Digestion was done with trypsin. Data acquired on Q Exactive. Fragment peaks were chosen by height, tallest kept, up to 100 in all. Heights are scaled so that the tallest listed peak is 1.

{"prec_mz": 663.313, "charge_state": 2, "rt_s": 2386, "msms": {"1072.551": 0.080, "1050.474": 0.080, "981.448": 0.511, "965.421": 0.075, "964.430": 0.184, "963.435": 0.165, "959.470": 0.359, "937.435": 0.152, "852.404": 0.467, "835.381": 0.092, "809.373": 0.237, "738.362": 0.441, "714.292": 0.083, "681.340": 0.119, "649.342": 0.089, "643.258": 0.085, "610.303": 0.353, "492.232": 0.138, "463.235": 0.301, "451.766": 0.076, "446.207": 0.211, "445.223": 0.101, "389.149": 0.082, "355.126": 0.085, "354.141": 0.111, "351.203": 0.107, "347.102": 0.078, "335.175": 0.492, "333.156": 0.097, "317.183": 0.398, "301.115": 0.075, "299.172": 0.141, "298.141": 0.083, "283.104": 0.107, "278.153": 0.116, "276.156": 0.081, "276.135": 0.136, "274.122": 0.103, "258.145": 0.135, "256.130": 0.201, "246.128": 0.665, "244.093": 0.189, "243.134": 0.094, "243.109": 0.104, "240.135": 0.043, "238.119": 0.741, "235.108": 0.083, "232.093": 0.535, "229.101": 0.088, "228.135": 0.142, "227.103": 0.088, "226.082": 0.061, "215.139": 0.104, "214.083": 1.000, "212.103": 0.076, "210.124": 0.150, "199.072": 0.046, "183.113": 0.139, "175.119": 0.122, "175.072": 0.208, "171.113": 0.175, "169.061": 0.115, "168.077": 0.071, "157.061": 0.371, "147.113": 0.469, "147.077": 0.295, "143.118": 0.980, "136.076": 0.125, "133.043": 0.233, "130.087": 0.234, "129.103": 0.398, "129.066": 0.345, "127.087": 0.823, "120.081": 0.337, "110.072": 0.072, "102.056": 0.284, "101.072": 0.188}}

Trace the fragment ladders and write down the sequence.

A neutral mass of 1324.611 Da follows from the precursor at m/z 663.313 with charge 2+.

Starting from water plus a proton (19.018), the y series reads from the C-terminus:
y1 147.113: +128.095 = K
y2 278.153: +131.040 = M
y3 335.175: +57.022 = G
y4 463.235: +128.060 = Q
y5 610.303: +147.068 = F
y6 681.340: +71.037 = A
y7 738.362: +57.022 = G
y8 852.404: +114.042 = N
y9 981.448: +129.044 = E
From the last y ion to the whole peptide (MH+): 344.17 = a gap (residues unknown)

b ladder from the N-terminus, baseline proton = 1.007:
b2 175.072: +174.065 = maybe S + S
b3 232.093: +57.021 = G

Given the precursor mass, the b ion at 232.093 and the y ion at 981.448 break bonds that are 113.08 apart: L/I

What the steps support is (174.065 Da)GLENGAFQGMK; they leave the rest open. L = Leu or Ile.

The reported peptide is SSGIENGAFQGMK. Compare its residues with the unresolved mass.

The gap of 174.065 is SS, calculated 174.064.
Peptide mass: 1324.608 Da (calculated).

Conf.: firm, 99%
Matched peaks: 101.072: Imm-Q, 102.056: Imm-E, 120.081: Imm-F, 129.066: int. GA, 129.103: y1-18, 130.087: y1-17, 143.118: int. GI-28, 147.077: a2, 147.113: y1, 157.061: b2-18, 171.113: int. GI, 175.072: b2, 214.083: b3-18, 215.139: int. IE-28, 226.082: int. EN-18, 232.093: b3, 240.135: int. SGI-18, 243.109: int. NGA, 243.134: int. IE, 244.093: int. EN, 258.145: int. SGI, 276.135: int. FQ, 278.153: y2, 283.104: int. ENG-18, 301.115: int. ENG, 333.156: int. FQG, 335.175: y3, 445.223: y4-18, 446.207: y4-17, 463.235: y4, 610.303: y5, 681.340: y6, 738.362: y7, 835.381: y8-17, 852.404: y8, 963.435: y9-18, 964.430: y9-17, 981.448: y9